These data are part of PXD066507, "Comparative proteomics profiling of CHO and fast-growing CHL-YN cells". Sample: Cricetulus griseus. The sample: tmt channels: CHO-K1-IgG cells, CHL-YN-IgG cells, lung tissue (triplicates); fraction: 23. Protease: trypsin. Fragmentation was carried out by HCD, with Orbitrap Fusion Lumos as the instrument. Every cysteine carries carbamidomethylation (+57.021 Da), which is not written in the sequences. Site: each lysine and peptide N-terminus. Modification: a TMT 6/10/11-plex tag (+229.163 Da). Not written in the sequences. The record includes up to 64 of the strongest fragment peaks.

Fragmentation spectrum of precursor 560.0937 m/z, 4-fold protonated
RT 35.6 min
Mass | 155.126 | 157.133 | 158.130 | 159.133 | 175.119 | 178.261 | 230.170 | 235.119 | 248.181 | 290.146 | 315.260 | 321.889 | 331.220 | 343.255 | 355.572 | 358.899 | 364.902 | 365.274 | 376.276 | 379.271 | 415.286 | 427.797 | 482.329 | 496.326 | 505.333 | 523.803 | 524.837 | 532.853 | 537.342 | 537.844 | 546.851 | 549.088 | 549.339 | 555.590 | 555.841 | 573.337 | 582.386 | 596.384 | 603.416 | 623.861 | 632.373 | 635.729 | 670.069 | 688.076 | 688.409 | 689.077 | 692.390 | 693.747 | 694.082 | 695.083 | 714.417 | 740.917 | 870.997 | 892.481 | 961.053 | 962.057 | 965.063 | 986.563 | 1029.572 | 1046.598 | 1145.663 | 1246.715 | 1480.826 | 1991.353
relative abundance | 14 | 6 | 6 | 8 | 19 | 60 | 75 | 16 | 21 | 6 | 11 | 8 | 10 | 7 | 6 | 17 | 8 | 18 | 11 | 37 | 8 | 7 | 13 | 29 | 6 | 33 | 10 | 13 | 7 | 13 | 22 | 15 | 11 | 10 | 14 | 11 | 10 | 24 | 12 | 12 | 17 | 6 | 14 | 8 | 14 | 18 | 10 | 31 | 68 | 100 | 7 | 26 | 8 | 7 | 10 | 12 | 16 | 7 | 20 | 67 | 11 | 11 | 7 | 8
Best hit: IGKPHTVPCKVTGR
ID confidence: almost certain
Chemical formula: C91[13C]12H176N25[15N]3O24S
Calculated mass: 2236.3447 Da
Explained intensity: 46%
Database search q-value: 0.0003
Peaks accounted for: y1+ = 175.12 | whole tag = 230.17 | a1+ = 315.26 | b5+++ = 331.22 | b1+ = 343.26 | b6+++ = 364.90 | b3++ = 379.27 | b4++ = 427.80 | b5++ = 496.33 | y7++ = 523.80 | b6-H2O++ = 537.84 | b6++ = 546.85 | parent-H2O++++ = 555.59 | parent-NH3++++ = 555.84 | y8++ = 573.34 | b7++ = 596.38 | y9++ = 623.86 | y13+++ = 632.37 | b11+++ = 635.73 | y10++ = 692.39 | internal VPCK = 714.42 | y11++ = 740.92 | y7-NH3+ = 1029.57 | y7+ = 1046.60 | y8+ = 1145.66 | y9+ = 1246.72 | y11+ = 1480.83